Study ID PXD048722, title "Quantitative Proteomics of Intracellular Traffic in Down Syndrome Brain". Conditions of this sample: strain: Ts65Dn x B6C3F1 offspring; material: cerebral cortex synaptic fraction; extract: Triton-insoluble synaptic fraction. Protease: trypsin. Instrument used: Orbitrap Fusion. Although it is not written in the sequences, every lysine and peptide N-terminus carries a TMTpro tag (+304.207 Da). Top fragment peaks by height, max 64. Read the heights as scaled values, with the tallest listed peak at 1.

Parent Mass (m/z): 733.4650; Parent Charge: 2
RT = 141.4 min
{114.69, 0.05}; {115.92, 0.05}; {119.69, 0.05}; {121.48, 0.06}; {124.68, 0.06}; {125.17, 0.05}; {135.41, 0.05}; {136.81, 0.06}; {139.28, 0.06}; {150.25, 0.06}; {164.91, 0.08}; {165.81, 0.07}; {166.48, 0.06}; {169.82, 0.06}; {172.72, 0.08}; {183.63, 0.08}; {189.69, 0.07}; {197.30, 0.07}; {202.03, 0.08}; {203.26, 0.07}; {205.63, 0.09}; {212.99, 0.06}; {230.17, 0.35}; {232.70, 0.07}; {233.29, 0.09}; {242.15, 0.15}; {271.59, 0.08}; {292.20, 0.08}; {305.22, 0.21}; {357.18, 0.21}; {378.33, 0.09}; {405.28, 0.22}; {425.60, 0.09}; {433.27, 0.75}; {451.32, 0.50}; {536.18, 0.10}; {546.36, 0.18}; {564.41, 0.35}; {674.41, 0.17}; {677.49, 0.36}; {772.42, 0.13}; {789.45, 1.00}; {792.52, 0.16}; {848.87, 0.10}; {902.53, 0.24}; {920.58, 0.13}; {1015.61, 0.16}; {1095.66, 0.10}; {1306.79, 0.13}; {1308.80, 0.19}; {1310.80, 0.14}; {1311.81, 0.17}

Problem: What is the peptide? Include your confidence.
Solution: QLQDILK
Assignment confidence: 98%

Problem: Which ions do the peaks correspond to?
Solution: 789.45 b4, 433.27 b1, 451.32 y1, 677.49 y3, 564.41 y2, 902.53 b5, 405.28 a1, 305.22 whole tag, 357.18 internal-LQD, 546.36 b2, 674.41 b3, 792.52 y4, 1015.61 b6, 242.15 internal-LQ, 772.42 b4-NH3, 920.58 y5

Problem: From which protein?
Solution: Protein rogdi homolog (Rogdi, Q3TDK6), residues 33 to 39.